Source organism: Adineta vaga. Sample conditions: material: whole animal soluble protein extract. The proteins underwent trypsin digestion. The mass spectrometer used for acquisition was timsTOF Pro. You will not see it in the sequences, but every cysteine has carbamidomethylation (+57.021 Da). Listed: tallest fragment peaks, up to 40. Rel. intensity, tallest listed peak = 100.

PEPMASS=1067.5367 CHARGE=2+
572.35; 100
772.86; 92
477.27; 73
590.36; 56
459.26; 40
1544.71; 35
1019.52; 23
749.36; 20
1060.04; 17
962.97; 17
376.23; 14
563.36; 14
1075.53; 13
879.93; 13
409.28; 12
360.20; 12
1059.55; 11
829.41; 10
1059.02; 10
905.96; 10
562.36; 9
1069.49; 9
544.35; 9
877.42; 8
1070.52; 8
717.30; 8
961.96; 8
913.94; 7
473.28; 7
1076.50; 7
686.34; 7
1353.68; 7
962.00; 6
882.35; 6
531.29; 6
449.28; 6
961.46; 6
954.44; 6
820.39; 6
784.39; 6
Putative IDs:
  VLYTIPNGSNPTGASMNLER (confidence 90%)
Formula: C91H148N26O31S; Error: +3.0 ppm; Cleavages seen: 9 of 19; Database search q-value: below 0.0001; Residues the ladder does not order: V1-L2, P6-N10, P11-T12, S15-M16, N17-R20
Fragment assignments:
572.35; 100 <b5-H2O>
772.86; 92 <y15 2+>
477.27; 73 <b4>
590.36; 56 <b5>
459.26; 40 <b4-H2O>
1544.71; 35 <y15>
1019.52; 23 <unassigned>
749.36; 20 <y6>
1060.04; 17 <unassigned>
962.97; 17 <unassigned>
376.23; 14 <b3>
563.36; 14 <unassigned>
1075.53; 13 <y10>
879.93; 13 <y17 2+>
409.28; 12 <unassigned>
360.20; 12 <unassigned>
1059.55; 11 <b10>
829.41; 10 <y16 2+>
1059.02; 10 <prec-NH3 2+>
905.96; 10 <unassigned>
562.36; 9 <a5>
1069.49; 9 <unassigned>
544.35; 9 <unassigned>
877.42; 8 <y8>
1070.52; 8 <unassigned>
717.30; 8 <unassigned>
961.96; 8 <y18 2+ isotope>
913.94; 7 <unassigned>
473.28; 7 <unassigned>
1076.50; 7 <unassigned>
686.34; 7 <unassigned>
1353.68; 7 <unassigned>
962.00; 6 <unassigned>
882.35; 6 <unassigned>
531.29; 6 <y4>
449.28; 6 <a4>
961.46; 6 <y18 2+>
954.44; 6 <unassigned>
820.39; 6 <y7>
784.39; 6 <unassigned>